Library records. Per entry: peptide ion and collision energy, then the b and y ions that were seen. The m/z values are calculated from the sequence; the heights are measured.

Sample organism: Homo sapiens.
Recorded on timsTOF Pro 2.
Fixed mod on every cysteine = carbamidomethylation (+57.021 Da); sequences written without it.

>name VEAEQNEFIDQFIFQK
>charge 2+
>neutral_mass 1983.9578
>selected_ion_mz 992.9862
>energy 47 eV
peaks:
mz[300.155]=58 b3+
mz[422.240]=100 y3+
mz[429.198]=57 b4+
mz[557.257]=36 b5+
mz[671.299]=36 b6+
mz[682.392]=36 y5+
mz[800.342]=44 b7+
mz[810.451]=24 y6+
mz[925.478]=38 y7+
mz[947.411]=63 b8+
mz[1060.495]=40 b9+
mz[1185.630]=6 y9+
mz[1314.673]=24 y10+

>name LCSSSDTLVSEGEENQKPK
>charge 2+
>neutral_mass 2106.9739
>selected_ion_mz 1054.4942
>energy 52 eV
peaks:
mz[274.122]=42 b2+
mz[361.154]=70 b3+
mz[372.261]=94 y3+
mz[448.186]=100 b4+
mz[500.319]=48 y4+
mz[614.362]=64 y5+
mz[650.245]=69 b6+
mz[743.405]=86 y6+
mz[751.293]=42 b7+
mz[864.377]=92 b8+
mz[929.469]=63 y8+
mz[963.445]=80 b9+
mz[1050.477]=28 b10+
mz[1058.511]=39 y9+
mz[1145.543]=61 y10+
mz[1179.520]=38 b11+
mz[1244.612]=23 y11+
mz[1357.696]=24 y12+
mz[1365.584]=39 b13+

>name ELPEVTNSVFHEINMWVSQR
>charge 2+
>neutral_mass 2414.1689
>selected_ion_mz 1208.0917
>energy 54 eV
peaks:
mz[390.210]=70 y3+
mz[568.298]=100 b5+
mz[675.357]=79 y5+
mz[783.388]=7 b7+
mz[806.398]=76 y6+
mz[870.420]=39 b8+
mz[1116.557]=46 b10+
mz[1162.567]=92 y9+
mz[1299.626]=86 y10+
mz[1446.695]=65 y11+

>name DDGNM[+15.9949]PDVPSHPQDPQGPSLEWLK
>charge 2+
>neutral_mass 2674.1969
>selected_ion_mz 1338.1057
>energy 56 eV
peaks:
mz[549.161]=100 b5+
mz[761.241]=55 b7+
mz[860.309]=29 b8+
mz[872.488]=45 y7+
mz[1494.759]=67 y13+

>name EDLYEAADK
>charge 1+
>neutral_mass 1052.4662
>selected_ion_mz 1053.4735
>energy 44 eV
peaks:
mz[404.214]=53 y4+
mz[521.224]=100 b4+
mz[533.257]=97 y5+
mz[721.304]=70 b6+
mz[792.341]=91 b7+
mz[809.404]=89 y7+
mz[907.368]=54 b8+

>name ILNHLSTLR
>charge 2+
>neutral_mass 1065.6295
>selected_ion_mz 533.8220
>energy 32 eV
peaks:
mz[288.203]=27 y2+
mz[389.251]=41 y3+
mz[476.283]=71 y4+
mz[478.277]=52 b4+
mz[589.367]=100 y5+
mz[591.361]=28 b5+
mz[726.426]=31 y6+
mz[840.469]=70 y7+
mz[953.553]=23 y8+

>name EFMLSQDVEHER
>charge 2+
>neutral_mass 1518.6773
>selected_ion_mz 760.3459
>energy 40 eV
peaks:
mz[304.162]=100 y2+
mz[441.220]=69 y3+
mz[521.243]=71 b4+
mz[570.263]=50 y4+
mz[608.275]=57 b5+
mz[669.331]=52 y5+
mz[784.358]=48 y6+
mz[912.417]=88 y7+
mz[999.449]=92 y8+
mz[1112.533]=90 y9+
mz[1216.530]=81 b10+
mz[1243.574]=83 y10+
mz[1390.642]=42 y11+

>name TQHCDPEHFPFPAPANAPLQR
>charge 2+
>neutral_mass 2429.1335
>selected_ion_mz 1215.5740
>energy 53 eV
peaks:
mz[513.314]=80 y4+
mz[937.521]=100 y9+
mz[1034.574]=85 y10+
mz[1152.453]=71 b9+
mz[1278.695]=94 y12+

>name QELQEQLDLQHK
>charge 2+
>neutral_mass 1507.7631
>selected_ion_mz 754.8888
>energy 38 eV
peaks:
mz[284.172]=82 y2+
mz[371.193]=100 b3+
mz[499.251]=61 b4+
mz[525.314]=62 y4+
mz[628.294]=61 b5+
mz[640.341]=73 y5+
mz[753.425]=61 y6+
mz[756.352]=27 b6+
mz[881.484]=91 y7+
mz[1010.527]=37 y8+
mz[1138.585]=56 y9+
mz[1251.669]=69 y10+

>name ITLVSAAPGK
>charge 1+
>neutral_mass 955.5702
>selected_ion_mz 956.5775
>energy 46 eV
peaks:
mz[301.187]=61 y3+
mz[328.223]=33 b3+
mz[372.224]=78 y4+
mz[443.261]=64 y5+
mz[530.293]=100 y6+
mz[585.361]=32 b6+
mz[629.362]=71 y7+
mz[656.398]=22 b7+
mz[742.446]=55 y8+
mz[810.472]=19 b9+
mz[843.493]=45 y9+

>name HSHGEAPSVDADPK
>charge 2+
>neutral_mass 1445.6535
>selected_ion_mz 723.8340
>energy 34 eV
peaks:
mz[548.221]=79 b5+
mz[828.410]=41 y8+
mz[899.447]=100 y9+
mz[1085.511]=35 y11+
mz[1203.503]=57 b12+

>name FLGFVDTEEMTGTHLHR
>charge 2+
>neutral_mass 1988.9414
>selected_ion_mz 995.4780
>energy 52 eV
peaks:
mz[312.178]=76 y2+
mz[318.181]=57 b3+
mz[465.250]=59 b4+
mz[564.318]=49 b5+
mz[679.345]=100 b6+
mz[821.438]=40 y7+
mz[952.478]=41 y8+
mz[1038.478]=14 b9+
mz[1081.521]=25 y9+
mz[1169.518]=59 b10+
mz[1210.563]=63 y10+
mz[1311.611]=49 y11+
mz[1426.638]=21 y12+

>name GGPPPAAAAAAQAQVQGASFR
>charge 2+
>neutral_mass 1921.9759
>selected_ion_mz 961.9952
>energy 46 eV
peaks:
mz[409.219]=92 y3+
mz[548.283]=44 b7+
mz[619.320]=100 b8+
mz[832.431]=64 b11+
mz[892.464]=54 y8+
mz[960.490]=43 b12+
mz[963.501]=44 y9+
mz[1031.527]=75 b13+
mz[1091.559]=69 y10+
mz[1162.596]=96 y11+
mz[1233.633]=19 y12+
mz[1258.654]=94 b15+
mz[1304.671]=52 y13+
mz[1375.708]=29 y14+

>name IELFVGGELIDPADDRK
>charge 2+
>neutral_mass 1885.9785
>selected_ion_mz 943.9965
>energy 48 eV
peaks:
mz[356.218]=81 b3+
mz[701.358]=100 y6+
mz[816.385]=46 y7+
mz[929.469]=65 y8+
mz[958.524]=89 b9+
mz[1042.553]=43 y9+
mz[1285.638]=42 y12+